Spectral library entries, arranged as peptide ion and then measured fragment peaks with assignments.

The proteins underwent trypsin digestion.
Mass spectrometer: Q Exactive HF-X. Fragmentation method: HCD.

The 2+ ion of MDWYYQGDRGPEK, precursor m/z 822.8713
129.104 8 y1-H2O
130.088 7 y1-NH3
136.077 19 imm Y
147.115 18 y1
159.094 51 imm W
175.121 13
185.167 13
189.089 7
193.100 5
213.163 8
217.084 17
247.079 10 b2
274.106 31
300.935 13
322.158 8
385.092 5
389.258 9
409.177 19
430.234 6 y4
433.160 31 b3
437.174 8
475.293 6
476.297 7
526.315 11
538.765 8
545.256 5
546.329 7
568.235 9
586.339 14 y5
596.231 11 b4
605.343 9
606.794 8 y10++
635.236 5
674.364 18
691.320 6 y11-NH3++
693.397 8
699.835 32 y11++
706.376 6
715.388 17
736.457 100
757.348 11 y12++
758.392 23 y7
793.311 7
804.452 21
805.441 45
806.434 5
813.863 5 parent-H2O++
814.420 17
835.529 22
869.416 5 y8-NH3
886.452 23 y8
892.374 7
930.464 6
936.571 14
959.516 6
993.594 47
1043.572 5
1045.513 8
1049.515 40 y9
1116.540 9
1122.646 23
1209.674 40
1212.584 20 y10
1429.734 5
Chance of being right: 99%

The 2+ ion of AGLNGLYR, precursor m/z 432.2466
101.073 16 a2
119.051 7
120.083 29
129.068 3 b2
129.104 4
136.078 100 imm Y
143.120 6
147.046 4
147.115 5
157.136 5
158.095 6 y1-NH3
175.121 44 y1
185.131 4
187.147 10
215.142 4
218.142 3
233.168 11
235.122 4
249.163 17
253.169 4
261.163 5
271.180 8
273.167 7
288.207 27
332.163 10
343.198 4
344.679 4
353.684 25
376.195 5
385.268 4
387.167 9
390.182 4
391.724 8
404.194 3
407.271 3
418.251 4
435.277 71
500.252 17
502.258 18
508.295 9 y4
510.772 19
546.311 32
548.324 6
549.797 4
558.801 40
563.338 22
567.314 31
571.291 8
591.333 4
604.348 5
605.310 4 y5-NH3
617.350 5
622.339 17 y5
634.378 5
645.306 5
646.293 5
649.375 11
663.318 49
699.353 4
733.383 3
734.356 22
750.424 21
751.392 15
862.418 7
Chance of being right: 95%